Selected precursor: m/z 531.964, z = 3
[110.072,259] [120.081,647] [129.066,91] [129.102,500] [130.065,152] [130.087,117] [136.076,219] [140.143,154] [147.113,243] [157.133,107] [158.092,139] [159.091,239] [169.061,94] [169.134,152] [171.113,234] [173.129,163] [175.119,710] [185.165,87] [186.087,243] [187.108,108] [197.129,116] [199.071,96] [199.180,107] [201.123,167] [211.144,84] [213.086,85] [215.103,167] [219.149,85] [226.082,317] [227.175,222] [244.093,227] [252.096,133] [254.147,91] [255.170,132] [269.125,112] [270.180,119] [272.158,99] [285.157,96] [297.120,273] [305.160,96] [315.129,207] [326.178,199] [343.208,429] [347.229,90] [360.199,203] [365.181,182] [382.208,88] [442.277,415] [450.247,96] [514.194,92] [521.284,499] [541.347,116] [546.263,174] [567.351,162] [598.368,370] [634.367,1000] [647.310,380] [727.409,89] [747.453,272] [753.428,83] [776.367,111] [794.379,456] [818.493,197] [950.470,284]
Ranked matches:
- KPDLLWNEGVVPAR | 99%
Modified residues: none | Bond coverage: 8 of 13
Labelled peaks: 158.092 -> y1-NH3+, 159.091 -> immonium W, 175.119 -> y1+, 343.208 -> y3+, 442.277 -> y4+, 541.347 -> y5+, 567.351 -> b5+, 598.368 -> y6+, 727.409 -> y7+, 753.428 -> b6+

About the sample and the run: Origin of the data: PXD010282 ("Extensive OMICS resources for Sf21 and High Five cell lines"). Organisms in this study: Spodoptera frugiperda and Trichoplusia ni. Protease: trypsin. Peaks come from MaxQuant's processed lists, in which most multiply charged fragments are given as 1+.